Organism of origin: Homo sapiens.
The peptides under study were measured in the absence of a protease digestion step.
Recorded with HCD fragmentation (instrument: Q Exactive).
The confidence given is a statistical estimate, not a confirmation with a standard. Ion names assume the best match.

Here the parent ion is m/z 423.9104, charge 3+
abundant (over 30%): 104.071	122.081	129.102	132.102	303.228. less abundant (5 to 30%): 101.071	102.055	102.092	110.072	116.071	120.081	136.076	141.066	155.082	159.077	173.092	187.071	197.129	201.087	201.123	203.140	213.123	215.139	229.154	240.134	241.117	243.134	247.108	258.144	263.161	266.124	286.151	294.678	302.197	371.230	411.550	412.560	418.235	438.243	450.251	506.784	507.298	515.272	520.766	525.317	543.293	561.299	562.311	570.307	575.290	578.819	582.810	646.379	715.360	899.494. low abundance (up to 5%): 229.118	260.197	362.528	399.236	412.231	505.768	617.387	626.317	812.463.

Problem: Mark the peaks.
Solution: 132.102 y1 +L; 260.197 y2 +K; 525.317 y4 +HQ; 263.161 y4²⁺; 812.463 y7 +SSL; 899.494 y8 +S; 450.251 y8²⁺; 258.144 b2 +KE; 371.230 b3 +L; 505.768 b9²⁺; 562.311 y10-H2O²⁺; 240.134 b2-H2O; 241.117 b2-NH3; 561.299 b10-NH3²⁺; 418.235 p-NH3³⁺; 101.071 Q immonium; 102.055 E immonium; 110.072 H immonium

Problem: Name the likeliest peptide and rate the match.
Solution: {"KELSSSLHQKL": "99%"}

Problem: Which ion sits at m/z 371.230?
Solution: The ion at m/z 371.230 is b3, corresponding to the first 3 residues (KEL), charge 1+.

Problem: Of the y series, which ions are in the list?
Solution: y1, y2, y4, y7 and y8.

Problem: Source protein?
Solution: Hyaluronan mediated motility receptor (HMMR, O75330), residues 350 to 360.

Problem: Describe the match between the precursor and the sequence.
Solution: Theory gives m/z 423.9102; the error is then +0.4 ppm.